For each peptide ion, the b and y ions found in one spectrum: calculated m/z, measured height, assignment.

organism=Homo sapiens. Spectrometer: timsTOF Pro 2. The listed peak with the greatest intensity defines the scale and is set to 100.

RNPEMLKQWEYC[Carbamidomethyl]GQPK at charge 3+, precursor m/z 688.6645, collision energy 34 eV
[
497.247/32 b4
499.266/100 b8 2+
592.306/66 b9 2+
628.287/31 b5
662.311/47 y10 2+
741.371/40 b6
752.340/43 y6
818.374/47 b12 2+
869.466/33 b7
881.382/22 y7
910.914/37 b14 2+
1067.462/66 y8
1195.520/36 y9
]

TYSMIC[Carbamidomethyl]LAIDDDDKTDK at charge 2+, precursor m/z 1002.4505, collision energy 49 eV
[
352.150/73 b3
483.191/25 b4
596.275/81 b5
721.336/100 y6
836.363/77 y7
951.390/49 y8
1053.511/55 b9
1064.474/51 y9
1135.511/31 y10
1248.595/94 y11
1408.626/45 y12
1652.751/73 y14
]

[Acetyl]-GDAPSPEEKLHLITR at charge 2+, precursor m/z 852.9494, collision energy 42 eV
[
286.103/97 b3
383.156/95 b4
389.251/53 y3
470.188/49 b5
502.335/100 y4
639.394/91 y5
752.478/93 y6
825.326/54 b8
880.573/64 y7
1009.615/53 y8
1066.505/44 b10
1235.711/44 y10
1322.743/55 y11
1419.795/21 y12
]

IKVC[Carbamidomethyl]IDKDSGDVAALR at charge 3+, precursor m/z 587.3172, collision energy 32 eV
[
242.186/27 b2
341.255/29 b3
359.240/32 y3
430.277/20 y4
516.278/36 y10 2+
529.346/37 y5
530.279/32 b9 2+
573.791/25 y11 2+
614.369/12 b5
616.303/41 b11 2+
630.333/35 y12 2+
644.373/15 y6
701.356/25 b13 2+
701.394/17 y7
710.348/54 y13 2+
729.396/25 b6
759.883/100 y14 2+
788.426/35 y8
823.930/30 y15 2+
857.491/23 b7
903.453/23 y9
972.518/7 b8
1031.548/19 y10
1116.572/6 b10
1146.575/16 y11
1259.659/13 y12
]

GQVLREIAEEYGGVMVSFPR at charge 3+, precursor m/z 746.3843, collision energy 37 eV
[
272.172/54 y2
285.156/40 b3
398.737/96 b7 2+
419.240/75 y3
498.777/100 b9 2+
506.272/91 y4
554.341/50 b5
556.781/55 y10 2+
563.299/35 b10 2+
605.341/37 y5
673.341/68 b12 2+
683.383/26 b6
701.852/64 b13 2+
736.381/43 y6
751.386/74 b14 2+
796.468/42 b7
835.449/18 y7
867.505/17 b8
892.471/96 y8
949.492/36 y9
976.999/54 y17 2+
996.547/50 b9
1026.533/46 y18 2+
1112.556/46 y10
1125.590/50 b10
1241.598/35 y11
1288.653/25 b11
1345.675/27 b12
1402.696/19 b13
1501.765/43 b14
]

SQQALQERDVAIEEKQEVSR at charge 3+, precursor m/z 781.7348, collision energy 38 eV
[
344.156/28 b3
373.711/100 y6 2+
618.321/30 y5
644.349/34 y11 2+
746.416/20 y6
875.458/14 y7
965.005/29 y16 2+
1004.501/4 y8
1064.553/21 y18 2+
1155.575/13 b10
]

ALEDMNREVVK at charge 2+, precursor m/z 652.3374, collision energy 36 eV
[
246.181/47 y2
314.171/43 b3
345.250/39 y3
429.198/100 b4
744.436/45 y6
830.383/14 b7
875.477/36 y7
959.425/98 b8
990.504/42 y8
1058.494/41 b9
1119.546/17 y9
1157.562/45 b10
]

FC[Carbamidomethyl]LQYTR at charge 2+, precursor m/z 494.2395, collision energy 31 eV
[
276.167/10 y2
308.106/19 b2
421.190/11 b3
439.230/38 y3
549.249/17 b4
567.289/30 y4
680.373/100 y5
840.403/33 y6
]

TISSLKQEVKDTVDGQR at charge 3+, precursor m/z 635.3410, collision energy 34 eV
[
215.139/44 b2
360.199/33 y3
444.245/70 b8 2+
459.736/70 y8 2+
475.226/26 y4
502.287/32 b5
509.270/41 y9 2+
557.827/26 b10 2+
574.294/72 y5
615.340/42 b11 2+
637.820/23 y11 2+
675.342/36 y6
701.868/37 y12 2+
758.410/46 y13 2+
758.441/16 b7
772.912/13 b14 2+
790.369/43 y7
801.926/45 y14 2+
845.442/100 y15 2+
887.483/50 b8
918.464/23 y8
986.552/42 b9
1017.532/71 y9
1146.575/52 y10
1274.634/11 y11
]

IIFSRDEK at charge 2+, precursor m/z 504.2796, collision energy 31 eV
[
374.244/22 b3
617.377/23 b5
634.315/100 y5
732.404/70 b6
781.384/87 y6
861.446/26 b7
894.468/35 y7
]

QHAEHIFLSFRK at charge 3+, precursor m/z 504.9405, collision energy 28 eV
[
537.314/100 y4
603.263/80 b5
624.348/29 y10 2+
650.398/50 y5
797.467/83 y6
910.551/71 y7
]

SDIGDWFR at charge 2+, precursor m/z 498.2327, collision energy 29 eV
[
508.267/52 y3
623.294/23 y4
680.315/100 y5
793.399/23 y6
908.426/20 y7
]

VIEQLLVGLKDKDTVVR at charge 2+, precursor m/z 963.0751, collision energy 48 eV
[
213.160/96 b2
342.202/46 b3
373.256/66 y3
470.261/74 b4
474.303/69 y4
583.345/46 b5
696.429/45 b6
717.425/100 y6
795.497/24 b7
832.452/21 y7
852.519/33 b8
960.547/82 y8
1073.631/72 y9
1130.653/50 y10
1229.721/10 y11
1342.805/80 y12
1455.889/50 y13
]

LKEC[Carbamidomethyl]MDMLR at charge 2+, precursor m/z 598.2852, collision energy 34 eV
[
242.186/26 b2
371.229/35 b3
419.243/31 y3
531.260/22 b4
534.270/35 y4
662.300/20 b5
665.311/51 y5
777.327/42 b6
825.342/78 y6
908.367/28 b7
954.384/100 y7
1082.479/27 y8
]